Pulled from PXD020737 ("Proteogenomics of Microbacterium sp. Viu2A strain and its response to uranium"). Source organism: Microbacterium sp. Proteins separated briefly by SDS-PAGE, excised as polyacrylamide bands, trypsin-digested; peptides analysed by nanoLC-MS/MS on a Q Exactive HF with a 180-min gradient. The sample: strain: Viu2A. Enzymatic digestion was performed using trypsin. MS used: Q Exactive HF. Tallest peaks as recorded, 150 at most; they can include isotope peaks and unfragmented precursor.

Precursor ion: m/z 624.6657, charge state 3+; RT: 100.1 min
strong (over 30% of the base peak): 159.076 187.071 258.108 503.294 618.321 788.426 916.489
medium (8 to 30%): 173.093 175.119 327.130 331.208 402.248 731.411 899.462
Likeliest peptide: DAASVGVTAALQGIDTAGVR
Confidence: 0.99
Runners-up: none found
Mods: none
Molecular formula: C78H134N24O29
Monoisotopic mass: 1870.9749 Da
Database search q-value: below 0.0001
Order not fixed by the main ion series: D1-A2, S4-L11, G18-V19
Labelled peaks:
  159.076 a2
  173.093 internal TA
  175.119 y1
  187.071 b2
  258.108 b3
  327.130 b4-H2O
  331.208 y3
  402.248 y4
  503.294 y5
  618.321 y6
  731.411 y7
  788.426 y8
  899.462 y9-NH3
  916.489 y9